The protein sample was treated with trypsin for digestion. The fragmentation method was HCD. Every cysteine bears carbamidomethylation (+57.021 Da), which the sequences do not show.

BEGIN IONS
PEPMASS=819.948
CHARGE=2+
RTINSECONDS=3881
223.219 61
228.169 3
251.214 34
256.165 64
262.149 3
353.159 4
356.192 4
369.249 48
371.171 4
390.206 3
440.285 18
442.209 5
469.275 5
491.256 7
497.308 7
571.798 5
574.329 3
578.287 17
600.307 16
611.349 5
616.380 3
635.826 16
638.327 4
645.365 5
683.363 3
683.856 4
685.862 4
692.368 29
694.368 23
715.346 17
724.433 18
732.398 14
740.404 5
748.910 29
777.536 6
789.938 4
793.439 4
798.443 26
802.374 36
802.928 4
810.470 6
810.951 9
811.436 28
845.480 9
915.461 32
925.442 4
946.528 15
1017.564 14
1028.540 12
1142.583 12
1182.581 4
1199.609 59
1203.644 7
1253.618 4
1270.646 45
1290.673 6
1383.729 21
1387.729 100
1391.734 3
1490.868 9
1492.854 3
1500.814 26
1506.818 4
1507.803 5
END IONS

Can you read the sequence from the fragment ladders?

The precursor ion at m/z 819.948 carries charge 2+, so its neutral mass is 1637.881 Da.

From the C-terminus, the y series, with water plus one proton (19.018) as its origin:
y2 262.149: +243.131 = tentatively D + K, or R + S, order unknown
y3 390.206: +128.057 = Q
y4 491.256: +101.050 = T
y5 578.287: +87.031 = S
y6 715.346: +137.059 = H
y7 802.374: +87.028 = S
y8 915.461: +113.087 = L/I
y9 1028.540: +113.079 = L/I
y10 1142.583: +114.043 = N
y11 1199.609: +57.026 = G
y12 1270.646: +71.037 = A
y13 1383.729: +113.083 = L/I
From the last y ion to the whole peptide (MH+): 255.16 = tentatively R + V, order unknown

The b ions, taken from the N-terminus, build up from a proton (1.007):
b2 256.165: +255.158 = tentatively R + V, order unknown
b3 369.249: +113.084 = L/I
b4 440.285: +71.036 = A
b5 497.308: +57.023 = G
b6 611.349: +114.041 = N
b7 724.433: +113.084 = L/I

Reading, N- to C-terminus: (255.158 Da)LAGNLLSHSTQ(243.131 Da) (unresolved stretches are given as masses). L = Leu or Ile.

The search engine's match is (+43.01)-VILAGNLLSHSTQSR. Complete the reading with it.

Gap 255.158 -> (+43.01)-VI (255.158)
Gap 243.131 -> SR (243.133)
Its calculated mass is 1637.885 Da, and the precursor gives 1637.881.

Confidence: 99%
Fragment ions:
262.149: y2
390.206: y3
491.256: y4
578.287: y5
715.346: y6
802.374: y7
915.461: y8
1028.540: y9
1142.583: y10
571.798: y10++
1199.609: y11
600.307: y11++
1270.646: y12
635.826: y12++
1383.729: y13
692.368: y13++
748.910: y14++
256.165: b2
369.249: b3
440.285: b4
497.308: b5
611.349: b6
724.433: b7
1182.581: y11-NH3
1253.618: y12-NH3
683.363: y13-H2O++
683.856: y13-NH3++
740.404: y14-NH3++
228.169: a2
811.436: prec-NH3++
356.192: int(LAGN)